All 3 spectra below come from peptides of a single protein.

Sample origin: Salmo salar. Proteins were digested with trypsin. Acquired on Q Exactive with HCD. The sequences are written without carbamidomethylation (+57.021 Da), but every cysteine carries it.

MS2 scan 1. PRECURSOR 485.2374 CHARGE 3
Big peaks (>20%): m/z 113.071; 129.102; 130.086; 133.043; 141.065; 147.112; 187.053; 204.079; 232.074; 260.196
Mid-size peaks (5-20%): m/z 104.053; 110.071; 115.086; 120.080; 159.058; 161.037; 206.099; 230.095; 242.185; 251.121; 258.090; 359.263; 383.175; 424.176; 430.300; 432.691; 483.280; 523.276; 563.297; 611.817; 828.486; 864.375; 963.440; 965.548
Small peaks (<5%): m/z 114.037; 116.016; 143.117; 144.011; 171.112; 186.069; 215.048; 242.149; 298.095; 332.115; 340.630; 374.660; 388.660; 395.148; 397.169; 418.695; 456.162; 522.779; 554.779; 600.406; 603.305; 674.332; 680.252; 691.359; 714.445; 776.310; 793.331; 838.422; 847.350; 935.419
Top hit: CAPCHNNGLAVLK (99%)
Fragment ions:
ion	m/z
y1+	147.11
y2+	260.20
y3+	359.26
y4+	430.30
y6+	600.41
y7+	714.45
y8+	828.49
y9+	965.55
y9++	483.28
y10++	563.30
y11++	611.82
b2+	232.07
b8++	456.16
y1-H2O+	129.10
y1-NH3+	130.09
y2-H2O+	242.19
y10-NH3++	554.78
y11-NH3++	603.31
a1+	133.04
a2+	204.08
GL-CO internal	143.12
GL internal	171.11
PC-CO internal	230.10
GLA internal	242.15
PC internal	258.09
CH internal	298.10
PCH internal	395.15
PCHNNG internal	680.25
imm H	110.07

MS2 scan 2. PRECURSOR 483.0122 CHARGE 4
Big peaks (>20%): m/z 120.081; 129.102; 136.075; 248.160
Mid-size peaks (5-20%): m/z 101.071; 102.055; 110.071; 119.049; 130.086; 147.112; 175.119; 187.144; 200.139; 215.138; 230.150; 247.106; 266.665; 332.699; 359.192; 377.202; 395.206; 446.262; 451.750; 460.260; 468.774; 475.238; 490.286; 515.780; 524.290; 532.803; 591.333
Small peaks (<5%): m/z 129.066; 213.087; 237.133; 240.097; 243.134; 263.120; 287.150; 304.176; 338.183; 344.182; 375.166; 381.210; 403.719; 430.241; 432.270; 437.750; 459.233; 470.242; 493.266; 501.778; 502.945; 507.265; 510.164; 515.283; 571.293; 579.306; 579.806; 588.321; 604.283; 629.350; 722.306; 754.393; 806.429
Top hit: FRKPYNLQQYTLETK (99%)
Fragment ions:
ion	m/z
y1+	147.11
y2+	248.16
y3+	377.20
y4+	490.29
y5+	591.33
y6+	754.39
b2+	304.18
b3+	432.27
b6+	806.43
b6++	403.72
b7++	460.26
b8++	524.29
b9++	588.32
y1-H2O+	129.10
y1-NH3+	130.09
y2-H2O+	230.15
y3-H2O+	359.19
y4-NH3++	237.13
b2-NH3+	287.15
b5-NH3++	338.18
b6-NH3++	395.21
b7-NH3++	451.75
b8-H2O++	515.28
b8-NH3++	515.78
b9-NH3++	579.81
TL-CO internal	187.14
TL internal	215.14
LE internal	243.13
TLE internal	344.18
PYN internal	375.17
imm Q	101.07
imm E	102.06
imm F	120.08
imm Y	136.08

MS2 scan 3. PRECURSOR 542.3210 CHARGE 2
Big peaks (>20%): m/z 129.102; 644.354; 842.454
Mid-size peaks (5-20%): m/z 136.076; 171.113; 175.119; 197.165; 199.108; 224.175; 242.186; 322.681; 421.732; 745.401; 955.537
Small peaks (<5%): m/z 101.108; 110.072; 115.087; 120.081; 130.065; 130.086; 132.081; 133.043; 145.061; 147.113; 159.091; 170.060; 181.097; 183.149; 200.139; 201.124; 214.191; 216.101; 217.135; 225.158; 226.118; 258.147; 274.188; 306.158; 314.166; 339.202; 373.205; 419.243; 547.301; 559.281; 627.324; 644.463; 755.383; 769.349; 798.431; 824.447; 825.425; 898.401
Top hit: KLPTPQLMR (99%)
Fragment ions:
ion	m/z
y1+	175.12
y2+	306.16
y3+	419.24
y4+	547.30
y5+	644.35
y5++	322.68
y6+	745.40
y6++	373.21
y7+	842.45
y7++	421.73
y8+	955.54
b2+	242.19
y5-NH3+	627.32
y5-NH3++	314.17
y7-H2O+	824.45
y7-NH3+	825.43
b2-H2O+	224.18
b2-NH3+	225.16
a1+	101.11
a2+	214.19
PT-CO internal	171.11
PT-H2O internal	181.10
PT internal	199.11
PQ internal	226.12
PQL internal	339.20

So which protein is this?
Complement component C8 beta chain (c8b, A0A1S3R506).

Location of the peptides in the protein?
FRKPYNLQQYTLETK (861-875), KLPTPQLMR (1093-1101), CAPCHNNGLAVLK (1156-1168).

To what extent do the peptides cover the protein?
Covered: 37 of 1242 residues = 3%.